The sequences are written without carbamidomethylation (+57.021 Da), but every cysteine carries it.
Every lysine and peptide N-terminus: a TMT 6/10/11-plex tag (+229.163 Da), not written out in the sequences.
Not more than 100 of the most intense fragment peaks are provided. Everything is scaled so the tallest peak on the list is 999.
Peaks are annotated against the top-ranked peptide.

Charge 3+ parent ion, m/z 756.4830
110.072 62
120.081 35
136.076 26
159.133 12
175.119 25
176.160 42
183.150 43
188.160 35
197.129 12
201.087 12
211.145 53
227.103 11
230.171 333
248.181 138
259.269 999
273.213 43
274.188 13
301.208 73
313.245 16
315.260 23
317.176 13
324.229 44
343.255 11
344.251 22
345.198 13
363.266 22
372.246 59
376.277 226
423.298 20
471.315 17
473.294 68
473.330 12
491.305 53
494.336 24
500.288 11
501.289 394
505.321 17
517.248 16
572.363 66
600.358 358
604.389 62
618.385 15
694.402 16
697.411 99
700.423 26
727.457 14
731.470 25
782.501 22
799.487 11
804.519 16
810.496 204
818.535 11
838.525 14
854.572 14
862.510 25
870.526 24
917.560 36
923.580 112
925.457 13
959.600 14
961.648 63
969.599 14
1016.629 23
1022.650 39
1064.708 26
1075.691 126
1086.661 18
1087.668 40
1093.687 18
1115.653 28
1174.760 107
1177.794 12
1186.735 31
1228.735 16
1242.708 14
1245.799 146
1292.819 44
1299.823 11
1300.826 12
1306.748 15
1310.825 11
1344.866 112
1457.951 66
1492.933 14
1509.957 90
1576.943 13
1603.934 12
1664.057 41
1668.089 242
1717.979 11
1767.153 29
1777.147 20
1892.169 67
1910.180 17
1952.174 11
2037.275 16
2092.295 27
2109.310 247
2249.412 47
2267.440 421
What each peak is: 376.277 (y1 +K); 491.305 (y2 +D); 604.389 (y3 +I); 961.648 (y4 +K); 1075.691 (y5 +N); 1174.760 (y6 +V); 1245.799 (y7 +A); 1344.866 (y8 +V); 1457.951 (y9 +I); 1668.089 (y11 +PI); 1767.153 (y12 +V); 301.208 (b1 +A); 372.246 (b2 +A); 501.289 (b3 +E); 600.358 (b4 +V); 697.411 (b5 +P); 810.496 (b6 +I); 923.580 (b7 +I); 1022.650 (b8 +V); 1093.687 (b9 +A); 1664.057 (b12 +VNK); 1777.147 (b13 +I); 1892.169 (b14 +D); 273.213 (a1); 344.251 (a2); 473.294 (a3); 572.363 (a4); 782.501 (a6); 2267.440 (parent); 183.150 (internal-PI-28); 197.129 (internal-VP); 201.087 (internal-AE); 211.145 (internal-PI); 324.229 (internal-PII); 423.298 (internal-VPII); 494.336 (internal-PIIVA); 700.423 (internal-NKID); 230.171 (tag ion)
Putative IDs:
#1 AAEVPIIVAVNKIDK (confidence 99%)
Mods: only the fixed ones
Molecular formula: C96[13C]12H186N21[15N]3O27
Mass error: +1.7 ppm
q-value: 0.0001
Order not fixed by the main ion series: none

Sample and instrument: The specimen is from Bacillus subtilis PY79. Conditions of this sample: strain: PY79; material: mature spores; extract: high pH reversed-phase peptide fraction; fraction: 6. Proteolytic enzyme: trypsin. MS used: Orbitrap Fusion.